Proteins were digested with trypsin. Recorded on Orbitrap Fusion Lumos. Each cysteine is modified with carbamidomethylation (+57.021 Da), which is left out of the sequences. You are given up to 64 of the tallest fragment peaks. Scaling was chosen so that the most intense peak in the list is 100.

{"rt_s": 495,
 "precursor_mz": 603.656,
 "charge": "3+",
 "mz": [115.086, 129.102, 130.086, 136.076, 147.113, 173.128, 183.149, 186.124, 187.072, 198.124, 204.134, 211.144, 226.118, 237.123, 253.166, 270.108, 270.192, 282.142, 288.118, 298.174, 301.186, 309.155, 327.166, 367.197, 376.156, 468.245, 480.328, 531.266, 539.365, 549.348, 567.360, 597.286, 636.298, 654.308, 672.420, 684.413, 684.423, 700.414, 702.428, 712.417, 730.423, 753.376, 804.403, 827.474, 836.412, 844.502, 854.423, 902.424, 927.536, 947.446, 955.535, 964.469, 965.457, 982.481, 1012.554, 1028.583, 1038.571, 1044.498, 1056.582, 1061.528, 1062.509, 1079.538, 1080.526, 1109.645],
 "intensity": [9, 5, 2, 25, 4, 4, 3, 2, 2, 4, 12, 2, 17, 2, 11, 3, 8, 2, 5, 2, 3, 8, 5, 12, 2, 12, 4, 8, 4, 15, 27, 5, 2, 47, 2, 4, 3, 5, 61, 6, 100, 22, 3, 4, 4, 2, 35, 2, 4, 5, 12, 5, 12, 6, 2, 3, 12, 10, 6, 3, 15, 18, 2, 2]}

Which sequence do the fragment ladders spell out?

The precursor is at m/z 603.656, its charge is 3+, and its neutral mass is 1807.946 Da.

y ions in order from the C-terminus, measured from water plus a proton (19.018):
y1 147.113: +128.095 = K
y2 204.134: +57.021 = G
y3 367.197: +163.063 = Y
y4 468.245: +101.048 = T
y5 597.286: +129.041 = E
y6 654.308: +57.022 = G
y7 753.376: +99.068 = V
y8 854.423: +101.047 = T
y9 982.481: +128.058 = Q
y10 1079.538: +97.057 = P
What remains between the final y ion and the whole peptide (MH+)? 729.42 = an open gap

We read the b series from the N-terminus, starting from a proton (1.007):
b2 270.192: +269.185 = a gap that fits L/I + R (order open)
b4 480.328: +210.136 = a gap that fits L/I + P (order open)
b5 567.360: +87.032 = S
b6 730.423: +163.063 = Y
b7 827.474: +97.051 = P
b8 955.535: +128.061 = Q
b9 1056.582: +101.047 = T

Sequence with mass gaps: [269.185][210.136]SYPQTVGETYGK.

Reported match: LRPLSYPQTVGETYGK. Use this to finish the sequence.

269.185 Da is LR, whose residues add up to 269.185.
210.136 Da is PL, whose residues add up to 210.137.
The peptide's calculated mass is 1807.947 Da.

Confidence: confident
Ion assignments: 129.102 is y1-H2O, 130.086 is y1-NH3, 136.076 is immonium Y, 147.113 is y1, 183.149 is int. PL-CO, 186.124 is y2-H2O, 187.072 is int. GE, 198.124 is int. PQ-CO, 204.134 is y2, 211.144 is int. PL, 226.118 is int. PQ, 253.166 is b2-NH3, 270.108 is int. GET-H2O, 270.192 is b2, 288.118 is int. GET, 298.174 is int. PLS, 309.155 is int. PQT-H2O, 327.166 is int. PQT, 367.197 is y3, 468.245 is y4, 480.328 is b4, 531.266 is y10-H2O(2+), 539.365 is a5, 549.348 is b5-H2O, 567.360 is b5, 597.286 is y5, 636.298 is y6-H2O, 654.308 is y6, 702.428 is a6, 712.417 is b6-H2O, 730.423 is b6, 753.376 is y7, 827.474 is b7, 836.412 is y8-H2O, 854.423 is y8, 927.536 is a8, 955.535 is b8, 964.469 is y9-H2O, 965.457 is y9-NH3, 982.481 is y9, 1028.583 is a9, 1038.571 is b9-H2O, 1056.582 is b9, 1061.528 is y10-H2O, 1062.509 is y10-NH3, 1079.538 is y10